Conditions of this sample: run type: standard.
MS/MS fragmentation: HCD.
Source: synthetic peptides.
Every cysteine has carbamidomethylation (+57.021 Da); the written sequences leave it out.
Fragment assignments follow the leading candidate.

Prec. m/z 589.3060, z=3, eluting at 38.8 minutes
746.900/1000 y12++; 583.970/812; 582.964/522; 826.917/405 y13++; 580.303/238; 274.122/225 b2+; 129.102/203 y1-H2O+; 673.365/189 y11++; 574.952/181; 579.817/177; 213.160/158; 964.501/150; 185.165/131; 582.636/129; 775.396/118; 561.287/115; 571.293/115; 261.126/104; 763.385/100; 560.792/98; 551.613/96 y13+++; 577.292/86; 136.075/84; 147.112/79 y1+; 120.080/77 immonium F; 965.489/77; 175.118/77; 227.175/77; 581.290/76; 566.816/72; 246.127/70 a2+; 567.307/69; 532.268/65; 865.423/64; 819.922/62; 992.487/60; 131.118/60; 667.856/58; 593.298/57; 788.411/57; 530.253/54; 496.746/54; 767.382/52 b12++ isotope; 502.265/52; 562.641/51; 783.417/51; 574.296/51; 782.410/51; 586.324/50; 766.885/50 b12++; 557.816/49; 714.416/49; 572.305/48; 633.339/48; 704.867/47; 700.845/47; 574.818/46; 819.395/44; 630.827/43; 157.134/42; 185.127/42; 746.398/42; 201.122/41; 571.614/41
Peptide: ICFSTQIIRHFESK, probability 90%
Modifications: only the fixed ones
Chemical formula: C79H124N22O22S
Mass error: -1.1 ppm
Bond coverage: 5 of 13
Neutral mass: 1764.896 Da
Residues whose order the peaks leave open: S4-E12